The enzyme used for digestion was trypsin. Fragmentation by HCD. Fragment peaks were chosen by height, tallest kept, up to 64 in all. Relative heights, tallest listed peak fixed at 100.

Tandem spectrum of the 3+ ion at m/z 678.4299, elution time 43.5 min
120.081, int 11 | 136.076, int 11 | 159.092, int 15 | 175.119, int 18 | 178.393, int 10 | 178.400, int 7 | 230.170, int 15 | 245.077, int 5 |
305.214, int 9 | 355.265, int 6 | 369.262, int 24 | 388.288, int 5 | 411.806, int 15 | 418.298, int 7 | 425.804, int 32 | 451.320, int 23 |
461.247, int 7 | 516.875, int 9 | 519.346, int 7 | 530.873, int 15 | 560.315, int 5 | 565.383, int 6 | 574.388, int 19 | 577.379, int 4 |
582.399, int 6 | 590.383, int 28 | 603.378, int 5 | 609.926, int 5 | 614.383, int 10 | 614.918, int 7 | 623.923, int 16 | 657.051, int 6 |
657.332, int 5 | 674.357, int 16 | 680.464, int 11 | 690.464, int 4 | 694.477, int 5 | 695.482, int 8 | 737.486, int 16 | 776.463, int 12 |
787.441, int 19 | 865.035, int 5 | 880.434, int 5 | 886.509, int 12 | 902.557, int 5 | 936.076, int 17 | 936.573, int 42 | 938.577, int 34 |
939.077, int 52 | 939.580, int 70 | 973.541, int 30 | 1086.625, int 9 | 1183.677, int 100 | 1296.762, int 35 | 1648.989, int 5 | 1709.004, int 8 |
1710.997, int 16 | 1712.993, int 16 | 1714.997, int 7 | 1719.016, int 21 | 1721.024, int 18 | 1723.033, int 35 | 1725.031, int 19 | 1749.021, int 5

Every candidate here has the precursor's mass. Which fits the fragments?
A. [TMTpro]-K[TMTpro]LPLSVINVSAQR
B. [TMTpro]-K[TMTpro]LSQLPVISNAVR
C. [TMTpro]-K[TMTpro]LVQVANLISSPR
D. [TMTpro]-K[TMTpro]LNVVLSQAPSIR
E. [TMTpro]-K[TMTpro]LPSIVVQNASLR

Candidate A, [TMTpro]-K[TMTpro]LPLSVINVSAQR.

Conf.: firm, 99%
Assigned peaks: 175.119 -> y1; 305.214 -> cleaved tag; 369.262 -> b1(2+); 425.804 -> b2(2+); 461.247 -> y4; 530.873 -> b4(2+); 560.315 -> y5; 565.383 -> b5-H2O(2+); 574.388 -> b5(2+); 614.918 -> b6-H2O(2+); 623.923 -> b6(2+); 657.332 -> y6-NH3; 674.357 -> y6; 680.464 -> b7(2+); 737.486 -> b8(2+); 787.441 -> y7; 886.509 -> y8; 973.541 -> y9; 1086.625 -> y10; 1183.677 -> y11; 1296.762 -> y12